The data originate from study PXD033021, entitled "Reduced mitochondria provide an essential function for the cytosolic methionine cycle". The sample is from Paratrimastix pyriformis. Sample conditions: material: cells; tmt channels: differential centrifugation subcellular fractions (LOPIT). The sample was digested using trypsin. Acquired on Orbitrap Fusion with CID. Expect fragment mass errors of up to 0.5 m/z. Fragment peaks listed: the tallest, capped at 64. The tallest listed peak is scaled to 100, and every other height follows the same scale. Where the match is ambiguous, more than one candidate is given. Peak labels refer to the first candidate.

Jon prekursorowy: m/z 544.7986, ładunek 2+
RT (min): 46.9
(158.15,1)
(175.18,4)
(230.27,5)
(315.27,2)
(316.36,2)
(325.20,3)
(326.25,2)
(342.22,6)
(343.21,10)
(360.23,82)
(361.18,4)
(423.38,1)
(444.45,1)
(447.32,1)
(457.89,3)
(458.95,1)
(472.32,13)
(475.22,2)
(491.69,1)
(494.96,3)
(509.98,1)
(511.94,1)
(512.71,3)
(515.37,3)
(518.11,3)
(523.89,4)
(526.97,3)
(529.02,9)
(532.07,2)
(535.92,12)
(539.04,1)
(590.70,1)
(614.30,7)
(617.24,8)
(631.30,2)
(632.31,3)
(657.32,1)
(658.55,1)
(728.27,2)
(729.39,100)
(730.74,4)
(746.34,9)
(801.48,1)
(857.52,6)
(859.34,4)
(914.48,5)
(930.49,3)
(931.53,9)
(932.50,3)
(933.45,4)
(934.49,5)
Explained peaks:
175.18	y1
360.23	y3
475.22	y4
617.24	y6
746.34	y7
343.21	b1
472.32	b2
614.30	b4
729.39	b5
857.52	b6
914.48	b7
342.22	y3-18
315.27	a1
515.37	a3
535.92	parent-18^2+
361.18	y3 M+1
Ranked matches:
- (+229.16)-LEAADQGR - near certain
Mods: a TMT 6/10/11-plex tag on the N-terminus
Chemical formula: C42[13C]4H78N13[15N]O16
Backbone bonds with an ion: 6 of 7
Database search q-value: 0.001
Source protein: Transmembrane protein (PAPYR_2455, A0ABQ8UPB5)
Observed mass: 1087.583 Da
Order not fixed by the main ion series: none